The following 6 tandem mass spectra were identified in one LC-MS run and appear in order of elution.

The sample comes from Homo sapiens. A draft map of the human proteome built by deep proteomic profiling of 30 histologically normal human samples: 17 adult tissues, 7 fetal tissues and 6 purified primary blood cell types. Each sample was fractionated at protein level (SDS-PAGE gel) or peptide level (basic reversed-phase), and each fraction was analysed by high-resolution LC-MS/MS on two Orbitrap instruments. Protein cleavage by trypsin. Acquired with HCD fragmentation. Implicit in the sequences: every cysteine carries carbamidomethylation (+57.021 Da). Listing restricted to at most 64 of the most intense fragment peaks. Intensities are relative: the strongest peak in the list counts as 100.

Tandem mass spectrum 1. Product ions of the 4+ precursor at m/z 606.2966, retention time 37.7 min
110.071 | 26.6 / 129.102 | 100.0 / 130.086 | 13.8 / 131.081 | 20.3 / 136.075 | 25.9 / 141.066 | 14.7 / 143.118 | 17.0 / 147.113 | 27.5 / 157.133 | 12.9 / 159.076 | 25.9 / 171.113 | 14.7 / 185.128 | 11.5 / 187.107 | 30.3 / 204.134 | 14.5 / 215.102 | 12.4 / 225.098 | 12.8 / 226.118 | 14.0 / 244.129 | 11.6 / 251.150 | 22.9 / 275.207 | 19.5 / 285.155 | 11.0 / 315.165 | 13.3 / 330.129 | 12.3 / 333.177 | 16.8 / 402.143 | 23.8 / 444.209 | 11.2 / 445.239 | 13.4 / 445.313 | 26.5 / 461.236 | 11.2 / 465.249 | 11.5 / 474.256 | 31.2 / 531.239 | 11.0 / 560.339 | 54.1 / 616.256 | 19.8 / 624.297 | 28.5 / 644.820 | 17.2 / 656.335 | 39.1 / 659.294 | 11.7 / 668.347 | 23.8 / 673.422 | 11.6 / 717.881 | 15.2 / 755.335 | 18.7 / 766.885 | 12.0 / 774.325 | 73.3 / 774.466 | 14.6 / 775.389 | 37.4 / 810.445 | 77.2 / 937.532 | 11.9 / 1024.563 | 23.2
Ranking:
#1 GTDKEQDVDVSSHSYTIN[+0.9840]GLKK | almost certain
Modifications: deamidation on N18
Peaks accounted for:
* 147.113 = y1
* 275.207 = y2
* 445.313 = y4
* 560.339 = y5
* 673.422 = y6
* 774.466 = y7
* 937.532 = y8
* 1024.563 = y9
* 668.347 = y12^2+
* 717.881 = y13^2+
* 775.389 = y14^2+
* 159.076 = b2
* 531.239 = b5
* 659.294 = b6
* 774.325 = b7
* 129.102 = y1-H2O
* 130.086 = y1-NH3
* 766.885 = y14-NH3^2+
* 141.066 = b2-H2O
* 131.081 = a2
* 143.118 = int. GL-CO
* 171.113 = int. GL
* 187.107 = int. VS
* 215.102 = int. DV
* 225.098 = int. SH
* 244.129 = int. DK
* 330.129 = int. DVD
* 110.071 = imm H
* 136.075 = imm Y

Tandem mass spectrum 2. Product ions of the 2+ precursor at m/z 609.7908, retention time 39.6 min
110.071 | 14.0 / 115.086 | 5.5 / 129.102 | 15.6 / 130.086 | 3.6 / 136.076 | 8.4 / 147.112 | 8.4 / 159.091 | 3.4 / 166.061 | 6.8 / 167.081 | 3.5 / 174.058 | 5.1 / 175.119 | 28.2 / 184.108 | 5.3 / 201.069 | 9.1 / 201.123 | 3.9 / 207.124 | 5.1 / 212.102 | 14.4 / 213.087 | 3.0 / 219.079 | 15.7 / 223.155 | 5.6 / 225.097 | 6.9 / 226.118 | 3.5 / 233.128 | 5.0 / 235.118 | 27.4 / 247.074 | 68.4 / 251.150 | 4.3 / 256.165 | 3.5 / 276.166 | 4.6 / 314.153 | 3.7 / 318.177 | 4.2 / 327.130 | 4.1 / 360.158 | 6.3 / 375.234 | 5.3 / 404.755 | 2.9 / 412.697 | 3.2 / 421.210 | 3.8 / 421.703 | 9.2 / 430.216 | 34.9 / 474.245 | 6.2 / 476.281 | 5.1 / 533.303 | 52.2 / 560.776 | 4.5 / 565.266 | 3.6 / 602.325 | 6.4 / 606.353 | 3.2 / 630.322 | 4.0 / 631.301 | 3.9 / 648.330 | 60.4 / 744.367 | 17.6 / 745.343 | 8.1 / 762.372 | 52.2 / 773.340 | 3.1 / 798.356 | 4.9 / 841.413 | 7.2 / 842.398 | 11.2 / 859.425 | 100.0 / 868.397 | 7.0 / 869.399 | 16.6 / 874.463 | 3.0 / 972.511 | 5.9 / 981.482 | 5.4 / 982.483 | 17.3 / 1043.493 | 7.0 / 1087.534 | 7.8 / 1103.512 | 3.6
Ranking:
#1 MDLPNN[+0.9840]GTVTR | almost certain
Modifications: deamidation on N6
Peaks accounted for:
* 175.119 = y1
* 276.166 = y2
* 375.234 = y3
* 476.281 = y4
* 533.303 = y5
* 648.330 = y6
* 762.372 = y7
* 859.425 = y8
* 430.216 = y8^2+
* 972.511 = y9
* 1087.534 = y10
* 247.074 = b2
* 360.158 = b3
* 630.322 = y6-H2O
* 631.301 = y6-NH3
* 744.367 = y7-H2O
* 745.343 = y7-NH3
* 841.413 = y8-H2O
* 842.398 = y8-NH3
* 421.210 = y8-H2O^2+
* 421.703 = y8-NH3^2+
* 219.079 = a2
* 184.108 = int. PN-CO
* 201.123 = int. TV
* 212.102 = int. PN
* 327.130 = int. PNN[+0.9840]

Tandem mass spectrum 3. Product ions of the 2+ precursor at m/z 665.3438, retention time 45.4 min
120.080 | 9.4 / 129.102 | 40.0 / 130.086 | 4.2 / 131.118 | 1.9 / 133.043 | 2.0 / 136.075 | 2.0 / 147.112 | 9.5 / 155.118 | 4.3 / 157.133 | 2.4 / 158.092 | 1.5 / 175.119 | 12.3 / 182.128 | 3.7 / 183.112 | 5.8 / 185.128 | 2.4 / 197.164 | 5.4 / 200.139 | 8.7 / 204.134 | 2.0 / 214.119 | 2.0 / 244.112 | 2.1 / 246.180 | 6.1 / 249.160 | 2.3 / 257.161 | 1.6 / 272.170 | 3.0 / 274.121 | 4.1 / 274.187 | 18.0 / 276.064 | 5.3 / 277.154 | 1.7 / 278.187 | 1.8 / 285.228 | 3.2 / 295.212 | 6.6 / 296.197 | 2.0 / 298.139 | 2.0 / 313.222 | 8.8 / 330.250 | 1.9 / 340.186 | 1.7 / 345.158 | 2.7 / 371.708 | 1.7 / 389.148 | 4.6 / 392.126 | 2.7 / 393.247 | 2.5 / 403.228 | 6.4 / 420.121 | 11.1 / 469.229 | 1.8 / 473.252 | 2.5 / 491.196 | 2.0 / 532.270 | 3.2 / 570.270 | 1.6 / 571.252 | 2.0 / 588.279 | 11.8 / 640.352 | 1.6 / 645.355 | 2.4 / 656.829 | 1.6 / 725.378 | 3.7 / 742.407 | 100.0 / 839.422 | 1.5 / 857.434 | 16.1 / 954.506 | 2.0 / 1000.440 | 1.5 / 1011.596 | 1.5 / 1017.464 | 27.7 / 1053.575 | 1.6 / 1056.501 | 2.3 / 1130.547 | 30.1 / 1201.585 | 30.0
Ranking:
#1 KALCDPLEEVR | almost certain
Modifications: only the fixed ones
Peaks accounted for:
* 175.119 = y1
* 274.187 = y2
* 403.228 = y3
* 532.270 = y4
* 645.355 = y5
* 742.407 = y6
* 371.708 = y6^2+
* 857.434 = y7
* 1017.464 = y8
* 1130.547 = y9
* 1201.585 = y10
* 200.139 = b2
* 313.222 = b3
* 473.252 = b4
* 588.279 = b5
* 1056.501 = b9
* 158.092 = y1-NH3
* 257.161 = y2-NH3
* 725.378 = y6-NH3
* 839.422 = y7-H2O
* 1000.440 = y8-NH3
* 182.128 = b2-H2O
* 183.112 = b2-NH3
* 295.212 = b3-H2O
* 296.197 = b3-NH3
* 570.270 = b5-H2O
* 571.252 = b5-NH3
* 285.228 = a3
* 656.829 = prec-NH3^2+
* 157.133 = int. AL-CO
* 185.128 = int. AL
* 274.121 = int. LC
* 276.064 = int. CD
* 340.186 = int. PLE
* 345.158 = int. ALC
* 389.148 = int. LCD
* 469.229 = int. PLEE
* 133.043 = imm C(cam)

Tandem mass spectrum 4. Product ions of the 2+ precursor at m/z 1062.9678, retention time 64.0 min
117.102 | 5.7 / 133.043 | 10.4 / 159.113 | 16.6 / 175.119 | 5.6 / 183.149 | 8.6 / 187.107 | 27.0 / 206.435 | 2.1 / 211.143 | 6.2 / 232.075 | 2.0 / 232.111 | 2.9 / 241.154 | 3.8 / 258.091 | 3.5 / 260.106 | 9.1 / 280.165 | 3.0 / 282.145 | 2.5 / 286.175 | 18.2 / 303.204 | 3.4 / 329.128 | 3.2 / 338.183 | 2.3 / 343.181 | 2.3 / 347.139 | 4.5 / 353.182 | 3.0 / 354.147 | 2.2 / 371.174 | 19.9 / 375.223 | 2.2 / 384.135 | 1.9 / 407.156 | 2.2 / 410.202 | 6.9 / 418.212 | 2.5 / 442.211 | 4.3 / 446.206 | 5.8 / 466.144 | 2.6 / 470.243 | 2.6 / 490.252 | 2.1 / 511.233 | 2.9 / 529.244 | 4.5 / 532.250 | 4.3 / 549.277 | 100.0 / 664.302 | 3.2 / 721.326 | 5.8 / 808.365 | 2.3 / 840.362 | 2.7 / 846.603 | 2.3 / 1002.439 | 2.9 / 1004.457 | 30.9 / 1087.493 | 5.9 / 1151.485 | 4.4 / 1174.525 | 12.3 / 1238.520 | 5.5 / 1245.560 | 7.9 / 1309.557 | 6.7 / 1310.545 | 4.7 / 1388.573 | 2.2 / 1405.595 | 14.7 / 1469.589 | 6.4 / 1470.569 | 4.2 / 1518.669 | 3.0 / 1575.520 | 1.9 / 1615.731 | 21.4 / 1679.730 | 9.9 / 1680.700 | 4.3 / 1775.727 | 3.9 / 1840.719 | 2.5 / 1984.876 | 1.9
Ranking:
#1 SVVCPICASM[+15.9949]PWGDPNYR | almost certain
Modifications: oxidation on M10
Peaks accounted for:
* 175.119 = y1
* 338.183 = y2
* 549.277 = y4
* 664.302 = y5
* 721.326 = y6
* 1004.457 = y8
* 1151.485 = y9
* 1238.520 = y10
* 1309.557 = y11
* 1469.589 = y12
* 1679.730 = y14
* 840.362 = y14^2+
* 187.107 = b2
* 286.175 = b3
* 446.206 = b4
* 532.250 = y4-NH3
* 1087.493 = y9-CH4SO
* 1174.525 = y10-CH4SO
* 1245.560 = y11-CH4SO
* 1405.595 = y12-CH4SO
* 1518.669 = y13-CH4SO
* 1615.731 = y14-CH4SO
* 808.365 = y14-CH4SO^2+
* 159.113 = a2
* 418.212 = a4
* 183.149 = int. PI-CO
* 211.143 = int. PI
* 232.075 = int. CA
* 232.111 = int. VC-CO
* 258.091 = int. CP
* 260.106 = int. VC
* 371.174 = int. CPI
* 442.211 = int. PICA
* 466.144 = int. CASM[+15.9949]
* 470.243 = int. VCPI
* 529.244 = int. PICAS
* 133.043 = imm C(cam)

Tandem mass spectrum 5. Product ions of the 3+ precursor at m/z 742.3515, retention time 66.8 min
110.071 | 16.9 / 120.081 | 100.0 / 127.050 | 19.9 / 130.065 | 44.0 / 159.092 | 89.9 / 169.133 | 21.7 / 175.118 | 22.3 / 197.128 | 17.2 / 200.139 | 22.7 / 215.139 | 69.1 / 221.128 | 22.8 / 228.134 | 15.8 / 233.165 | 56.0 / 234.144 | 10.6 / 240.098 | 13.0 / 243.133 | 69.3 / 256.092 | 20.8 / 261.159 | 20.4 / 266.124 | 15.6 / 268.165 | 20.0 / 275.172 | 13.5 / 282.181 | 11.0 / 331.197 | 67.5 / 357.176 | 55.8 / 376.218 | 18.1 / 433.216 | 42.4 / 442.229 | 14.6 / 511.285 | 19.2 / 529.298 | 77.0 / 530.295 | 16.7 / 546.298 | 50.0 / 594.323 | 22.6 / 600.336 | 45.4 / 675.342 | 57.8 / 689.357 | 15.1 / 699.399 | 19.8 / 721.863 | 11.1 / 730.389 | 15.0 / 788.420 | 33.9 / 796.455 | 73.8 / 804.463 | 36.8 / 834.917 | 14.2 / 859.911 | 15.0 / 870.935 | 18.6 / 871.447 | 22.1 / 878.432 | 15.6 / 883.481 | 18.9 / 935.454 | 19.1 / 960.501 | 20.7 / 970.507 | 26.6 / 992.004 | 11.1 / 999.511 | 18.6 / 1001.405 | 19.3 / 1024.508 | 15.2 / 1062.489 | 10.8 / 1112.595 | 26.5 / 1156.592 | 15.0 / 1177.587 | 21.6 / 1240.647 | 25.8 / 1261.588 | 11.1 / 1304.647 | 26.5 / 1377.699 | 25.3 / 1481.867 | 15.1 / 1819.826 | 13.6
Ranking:
#1 FLDSMSTSAEWSSPVAPTPSK | almost certain
Modifications: none
Peaks accounted for:
* 234.144 = y2
* 331.197 = y3
* 529.298 = y5
* 600.336 = y6
* 699.399 = y7
* 796.455 = y8
* 883.481 = y9
* 970.507 = y10
* 1156.592 = y11
* 261.159 = b2
* 511.285 = y5-H2O
* 233.165 = a2
* 268.165 = int. PVA
* 120.081 = imm F
* 159.092 = imm W

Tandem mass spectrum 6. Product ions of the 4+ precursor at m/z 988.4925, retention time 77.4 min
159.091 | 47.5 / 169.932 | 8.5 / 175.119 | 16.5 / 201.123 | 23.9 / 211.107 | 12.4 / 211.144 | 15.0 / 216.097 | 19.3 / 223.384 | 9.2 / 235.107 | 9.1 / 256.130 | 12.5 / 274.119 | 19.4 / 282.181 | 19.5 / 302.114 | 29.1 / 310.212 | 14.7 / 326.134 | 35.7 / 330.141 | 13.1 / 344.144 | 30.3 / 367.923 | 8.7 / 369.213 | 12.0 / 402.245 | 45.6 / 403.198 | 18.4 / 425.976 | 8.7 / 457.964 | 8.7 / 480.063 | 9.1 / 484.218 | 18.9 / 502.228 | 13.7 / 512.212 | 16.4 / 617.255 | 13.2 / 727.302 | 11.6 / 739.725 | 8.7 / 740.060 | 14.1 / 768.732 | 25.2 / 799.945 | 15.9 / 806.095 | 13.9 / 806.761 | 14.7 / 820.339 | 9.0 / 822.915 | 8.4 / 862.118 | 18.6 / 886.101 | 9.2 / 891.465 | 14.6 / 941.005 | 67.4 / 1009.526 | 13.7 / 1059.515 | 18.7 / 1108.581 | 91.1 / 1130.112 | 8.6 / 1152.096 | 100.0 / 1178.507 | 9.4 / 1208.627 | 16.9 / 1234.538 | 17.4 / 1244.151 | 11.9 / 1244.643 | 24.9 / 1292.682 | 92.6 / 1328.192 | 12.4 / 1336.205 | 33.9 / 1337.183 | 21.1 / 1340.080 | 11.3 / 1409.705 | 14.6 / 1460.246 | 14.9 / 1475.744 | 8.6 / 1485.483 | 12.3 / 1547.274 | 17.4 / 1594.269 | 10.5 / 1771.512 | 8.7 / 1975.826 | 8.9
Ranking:
#1 EVDWSQNTATFSPAISPTHPGEGLVLRPLCTADLNR isolated at M+1 | highly likely
Modifications: only the fixed ones
Peaks accounted for:
* 175.119 = y1
* 402.245 = y3
* 1059.515 = y9
* 941.005 = y17^2+
* 1009.526 = y18^2+
* 1108.581 = y20^2+
* 1152.096 = y21^2+
* 1208.627 = y22^2+
* 806.095 = y22^3+
* 1244.151 = y23^2+
* 1292.682 = y24^2+
* 862.118 = y24^3+
* 1336.205 = y25^2+
* 1460.246 = y27^2+
* 344.144 = b3
* 617.255 = b5
* 211.107 = b2-H2O
* 326.134 = b3-H2O
* 512.212 = b4-H2O
* 727.302 = b6-H2O
* 201.123 = a2
* 211.144 = int. PL
* 216.097 = int. SQ
* 235.107 = int. FS
* 256.130 = int. SPA
* 274.119 = int. WS
* 282.181 = int. PAI
* 302.114 = int. DW
* 330.141 = int. SQN
* 369.213 = int. SPAI
* 403.198 = int. FSPA
* 159.091 = imm W
* 1244.643 = y23^2+ isotope